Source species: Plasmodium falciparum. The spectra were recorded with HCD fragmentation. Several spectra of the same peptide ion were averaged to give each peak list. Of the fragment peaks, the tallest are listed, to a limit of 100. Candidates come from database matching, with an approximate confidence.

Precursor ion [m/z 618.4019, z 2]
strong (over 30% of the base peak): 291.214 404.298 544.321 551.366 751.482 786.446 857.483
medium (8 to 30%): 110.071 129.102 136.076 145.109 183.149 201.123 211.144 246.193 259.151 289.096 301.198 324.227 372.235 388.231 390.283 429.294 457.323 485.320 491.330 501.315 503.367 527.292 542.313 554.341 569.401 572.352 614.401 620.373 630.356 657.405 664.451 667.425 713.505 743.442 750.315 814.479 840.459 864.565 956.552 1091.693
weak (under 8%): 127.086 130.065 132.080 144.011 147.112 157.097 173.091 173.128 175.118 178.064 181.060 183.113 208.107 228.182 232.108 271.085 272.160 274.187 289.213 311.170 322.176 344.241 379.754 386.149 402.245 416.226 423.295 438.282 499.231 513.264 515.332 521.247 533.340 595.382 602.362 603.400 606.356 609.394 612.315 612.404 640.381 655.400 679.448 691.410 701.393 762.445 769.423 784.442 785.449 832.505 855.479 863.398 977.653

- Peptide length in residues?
  Residues: 8.

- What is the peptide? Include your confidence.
  [+144.1021]-NIISLFIK[+144.1021]
Conf.: confident, 99%

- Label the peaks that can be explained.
  y1 (291.214), y2 (404.298), y3 (551.366), y4 (664.451), y5 (751.482), y6 (864.565), y7 (977.653), b1 (259.151), b2 (372.235), b3 (485.320), b4 (572.352), b6 (832.505), y1-NH3 (274.187), b4-H2O (554.341), b5-H2O (667.425), a2 (344.241), a3 (457.323), prec-H2O++ (609.394), cleaved tag (145.109)

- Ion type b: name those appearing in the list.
  b1, b2, b3, b4 and b6.

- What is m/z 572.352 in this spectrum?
  For m/z 572.352, the assignment is b4: the first 4 residues (NIIS), charge 1+.

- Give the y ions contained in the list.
  y1, y2, y3, y4, y5, y6 and y7.